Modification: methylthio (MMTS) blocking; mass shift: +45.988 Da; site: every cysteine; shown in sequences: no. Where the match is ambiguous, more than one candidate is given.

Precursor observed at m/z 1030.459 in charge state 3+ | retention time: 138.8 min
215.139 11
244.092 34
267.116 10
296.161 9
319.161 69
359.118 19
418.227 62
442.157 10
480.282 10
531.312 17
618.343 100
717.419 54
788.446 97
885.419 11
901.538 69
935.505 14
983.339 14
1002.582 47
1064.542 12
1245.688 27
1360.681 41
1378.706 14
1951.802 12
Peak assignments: 319.16 y3 | 418.23 y4 | 531.31 y5 | 618.34 y6 | 717.42 y7 | 788.45 y8 | 901.54 y9 | 1002.58 y10 | 1245.69 y12 | 1360.68 y13 | 983.34 b8 | 267.12 a2 | 215.14 TL internal | 244.09 NE internal | 359.12 DNE internal
Best match: MYDNESNEQFDQDLDDQTLAVSIVGDK
Conf.: probable, 90%
Mods: none
Molecular formula: C129H197N33O53S
Calculated monoisotopic mass: 3088.3455 Da
Backbone bonds with an ion: 11 of 26
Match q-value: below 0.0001
Protein's organism: Saccharomyces cerevisiae

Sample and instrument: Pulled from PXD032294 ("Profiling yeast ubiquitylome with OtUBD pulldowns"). Organism(s): Saccharomyces cerevisiae. Sample details: material: whole cell lysate, affinity pulldown eluate; medium: YPD; time: mid-exponential phase. Proteolytic enzyme: trypsin. The experiment used Q Exactive as its mass spectrometer.